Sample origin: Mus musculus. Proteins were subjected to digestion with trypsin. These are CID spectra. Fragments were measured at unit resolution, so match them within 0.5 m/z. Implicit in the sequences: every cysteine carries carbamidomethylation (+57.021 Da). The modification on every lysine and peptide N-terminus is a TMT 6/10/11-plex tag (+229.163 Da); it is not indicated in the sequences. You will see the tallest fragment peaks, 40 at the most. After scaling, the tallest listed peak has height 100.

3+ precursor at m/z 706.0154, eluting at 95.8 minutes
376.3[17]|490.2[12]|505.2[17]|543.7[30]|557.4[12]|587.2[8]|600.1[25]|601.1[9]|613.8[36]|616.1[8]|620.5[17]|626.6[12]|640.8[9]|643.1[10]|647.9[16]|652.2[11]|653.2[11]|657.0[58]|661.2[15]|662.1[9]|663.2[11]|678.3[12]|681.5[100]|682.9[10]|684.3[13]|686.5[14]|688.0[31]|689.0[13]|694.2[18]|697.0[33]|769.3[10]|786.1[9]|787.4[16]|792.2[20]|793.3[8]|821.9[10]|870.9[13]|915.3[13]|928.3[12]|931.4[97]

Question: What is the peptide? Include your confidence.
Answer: M[Oxidation]LPSLQES[Phospho]LDGDEK
Conf.: probable, 95%

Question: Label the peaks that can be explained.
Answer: y1 (376.3); b2 (490.2); y2 (505.2); b8-H3PO4++ (557.4); b3 (587.2); b9-H3PO4++ (613.8); b5-H2O (769.3); b5 (787.4); y5 (792.2); y5 iso1 (793.3); b13-H3PO4++ (821.9); b6 (915.3)